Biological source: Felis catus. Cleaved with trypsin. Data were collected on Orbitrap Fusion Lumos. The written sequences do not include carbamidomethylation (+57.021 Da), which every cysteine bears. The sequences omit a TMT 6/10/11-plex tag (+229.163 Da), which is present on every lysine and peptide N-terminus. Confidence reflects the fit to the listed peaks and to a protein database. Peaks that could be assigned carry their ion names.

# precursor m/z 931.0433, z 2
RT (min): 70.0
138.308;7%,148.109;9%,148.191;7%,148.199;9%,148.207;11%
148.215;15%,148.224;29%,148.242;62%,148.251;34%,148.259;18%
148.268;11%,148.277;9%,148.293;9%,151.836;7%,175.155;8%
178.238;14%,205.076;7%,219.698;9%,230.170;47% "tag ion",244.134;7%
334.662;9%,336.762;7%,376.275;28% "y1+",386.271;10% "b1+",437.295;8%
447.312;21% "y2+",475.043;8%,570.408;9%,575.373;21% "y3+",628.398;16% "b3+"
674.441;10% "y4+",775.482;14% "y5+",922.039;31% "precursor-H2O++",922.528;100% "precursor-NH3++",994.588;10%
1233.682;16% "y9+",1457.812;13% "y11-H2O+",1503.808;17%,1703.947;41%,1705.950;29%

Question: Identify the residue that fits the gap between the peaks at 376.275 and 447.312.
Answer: Difference 71.037, in line with alanine (A) (residue mass 71.037).

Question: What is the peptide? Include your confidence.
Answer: {"RLESLEETVQAK": "99%"}

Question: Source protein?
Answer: Coronin (CORO1A, A0ABI7ZW80), residues 463 to 474.

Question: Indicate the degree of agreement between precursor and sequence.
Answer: Theoretical m/z 931.0434; mass error -0.1 ppm.

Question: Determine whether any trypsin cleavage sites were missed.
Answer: No cut occurred after R1, so the count is 1.